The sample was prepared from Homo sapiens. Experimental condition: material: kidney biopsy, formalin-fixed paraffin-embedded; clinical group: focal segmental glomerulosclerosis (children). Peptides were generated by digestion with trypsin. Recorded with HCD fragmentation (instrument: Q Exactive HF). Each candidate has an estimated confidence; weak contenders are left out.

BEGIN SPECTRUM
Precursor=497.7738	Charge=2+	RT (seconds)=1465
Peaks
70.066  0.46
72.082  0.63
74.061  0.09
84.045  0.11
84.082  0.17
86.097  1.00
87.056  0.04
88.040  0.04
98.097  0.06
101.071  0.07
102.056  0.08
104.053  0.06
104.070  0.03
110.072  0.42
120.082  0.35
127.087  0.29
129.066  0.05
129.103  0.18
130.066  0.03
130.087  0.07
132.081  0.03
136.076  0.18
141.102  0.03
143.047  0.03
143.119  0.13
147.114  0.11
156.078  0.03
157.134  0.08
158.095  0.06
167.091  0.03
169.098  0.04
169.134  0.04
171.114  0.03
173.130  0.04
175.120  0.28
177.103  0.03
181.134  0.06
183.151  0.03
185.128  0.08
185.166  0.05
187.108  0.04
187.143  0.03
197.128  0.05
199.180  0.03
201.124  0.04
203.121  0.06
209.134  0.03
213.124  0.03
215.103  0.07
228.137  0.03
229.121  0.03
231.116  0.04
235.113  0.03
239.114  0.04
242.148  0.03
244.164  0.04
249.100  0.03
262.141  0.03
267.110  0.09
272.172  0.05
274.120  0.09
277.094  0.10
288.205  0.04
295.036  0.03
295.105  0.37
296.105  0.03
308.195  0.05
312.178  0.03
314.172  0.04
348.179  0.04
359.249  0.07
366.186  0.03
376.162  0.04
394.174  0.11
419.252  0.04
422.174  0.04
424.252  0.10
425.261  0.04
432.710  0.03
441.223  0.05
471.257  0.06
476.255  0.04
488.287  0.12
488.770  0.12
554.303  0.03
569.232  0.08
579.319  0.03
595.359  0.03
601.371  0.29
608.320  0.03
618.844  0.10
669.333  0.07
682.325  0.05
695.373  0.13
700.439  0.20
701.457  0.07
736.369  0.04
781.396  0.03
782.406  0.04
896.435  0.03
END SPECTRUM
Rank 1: [Formyl]-EHVIEALR
P(correct): 0.80
Alternative assignments: anything else (prob. 0.20)
Measured neutral mass: 993.533 Da
Peak labels: 72.082 immonium V, 84.045 immonium E-H2O, 86.097 immonium L/I, 102.056 immonium E, 110.072 immonium H, 157.134 internal-AL-CO, 158.095 y1-NH3, 175.120 y1, 185.128 internal-AL, 267.110 a2, 277.094 b2-H2O, 288.205 y2, 295.105 b2, 314.172 internal-IEA, 376.162 b3-H2O, 394.174 b3, 419.252 y7^2, 471.257 y4-NH3, 488.287 y4, 488.770 prec-H2O^2, 601.371 y5, 700.439 y6